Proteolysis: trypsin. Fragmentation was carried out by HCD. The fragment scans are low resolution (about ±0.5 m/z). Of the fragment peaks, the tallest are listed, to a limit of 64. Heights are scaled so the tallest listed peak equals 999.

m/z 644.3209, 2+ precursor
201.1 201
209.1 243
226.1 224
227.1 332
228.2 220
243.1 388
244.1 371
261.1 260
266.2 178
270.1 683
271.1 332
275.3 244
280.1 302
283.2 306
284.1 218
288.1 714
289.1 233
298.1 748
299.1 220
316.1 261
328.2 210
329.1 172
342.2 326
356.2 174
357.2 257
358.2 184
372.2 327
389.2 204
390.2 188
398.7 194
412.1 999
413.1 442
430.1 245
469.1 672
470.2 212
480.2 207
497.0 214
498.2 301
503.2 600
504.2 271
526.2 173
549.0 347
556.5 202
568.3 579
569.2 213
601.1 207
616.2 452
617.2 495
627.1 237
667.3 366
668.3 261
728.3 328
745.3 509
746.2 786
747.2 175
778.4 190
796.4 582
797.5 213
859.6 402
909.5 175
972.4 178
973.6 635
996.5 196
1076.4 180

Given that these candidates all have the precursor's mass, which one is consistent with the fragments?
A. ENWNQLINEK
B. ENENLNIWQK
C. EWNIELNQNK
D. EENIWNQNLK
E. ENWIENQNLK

C; EWNIELNQNK. Matched b and y ions per candidate: 5 for A, 2 for B, 8 for C, 1 for D and 4 for E.

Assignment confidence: 99%
Peak identities: 261.1 y2 +NK, 389.2 y3 +Q, 503.2 y4 +N, 616.2 y5 +L, 745.3 y6 +E, 972.4 y8 +NI, 316.1 b2 +EW, 430.1 b3 +N, 243.1 y2-H2O, 412.1 b3-H2O, 526.2 b4-NH3, 288.1 a2, 504.2 y4 isotope